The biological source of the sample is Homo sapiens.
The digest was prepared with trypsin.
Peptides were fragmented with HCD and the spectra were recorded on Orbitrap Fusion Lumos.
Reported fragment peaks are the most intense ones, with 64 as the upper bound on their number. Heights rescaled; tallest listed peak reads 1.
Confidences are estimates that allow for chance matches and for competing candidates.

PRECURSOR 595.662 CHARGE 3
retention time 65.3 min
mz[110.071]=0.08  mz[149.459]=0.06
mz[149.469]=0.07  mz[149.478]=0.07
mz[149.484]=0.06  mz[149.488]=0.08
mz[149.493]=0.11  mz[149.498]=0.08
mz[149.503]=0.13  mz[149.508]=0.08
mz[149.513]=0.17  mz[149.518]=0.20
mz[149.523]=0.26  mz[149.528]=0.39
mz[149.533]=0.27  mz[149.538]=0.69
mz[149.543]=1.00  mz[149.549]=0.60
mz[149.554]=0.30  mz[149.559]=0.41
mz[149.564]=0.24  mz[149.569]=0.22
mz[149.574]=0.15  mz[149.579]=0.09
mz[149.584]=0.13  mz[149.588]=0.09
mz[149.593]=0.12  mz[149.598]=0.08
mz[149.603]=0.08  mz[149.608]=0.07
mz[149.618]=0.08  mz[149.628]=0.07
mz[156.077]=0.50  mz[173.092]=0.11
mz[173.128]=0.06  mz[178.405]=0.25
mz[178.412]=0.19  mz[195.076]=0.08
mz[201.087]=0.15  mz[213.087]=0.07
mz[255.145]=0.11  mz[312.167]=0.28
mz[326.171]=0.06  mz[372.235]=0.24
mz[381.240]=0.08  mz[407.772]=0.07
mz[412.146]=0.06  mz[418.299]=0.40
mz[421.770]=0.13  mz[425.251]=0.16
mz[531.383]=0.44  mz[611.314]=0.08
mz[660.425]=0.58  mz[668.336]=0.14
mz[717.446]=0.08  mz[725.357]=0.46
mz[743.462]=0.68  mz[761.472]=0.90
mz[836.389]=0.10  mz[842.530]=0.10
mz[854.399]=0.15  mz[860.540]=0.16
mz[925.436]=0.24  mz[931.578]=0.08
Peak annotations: 156.077 is y1 +H; 255.145 is y2 +V; 312.167 is y3 +G; 425.251 is y4 +L; 611.314 is y6 +GE; 668.336 is y7 +G; 725.357 is y8 +G; 854.399 is y9 +E; 925.436 is y10 +A; 418.299 is b1 +[TMTpro]-I; 531.383 is b2 +I; 660.425 is b3 +E; 761.472 is b4 +T; 860.540 is b5 +V; 931.578 is b6 +A; 836.389 is y9-H2O; 743.462 is b4-H2O; 842.530 is b5-H2O; 173.092 is internal AE-CO; 201.087 is internal AE; 110.071 is imm(H)
Assignment: [TMTpro]-IIETVAEGGGELGVH (0.99)
Molecular formula: C72[13C]7H130N18[15N]2O26 | Calculated monoisotopic mass: 1783.9641 Da | Protein: Ubiquitin-like-conjugating enzyme ATG3 (ATG3, Q9NT62) | Position in protein: 273-287 | Precursor neutral mass: 1783.964 Da | Cleavage: one end was not made by the enzyme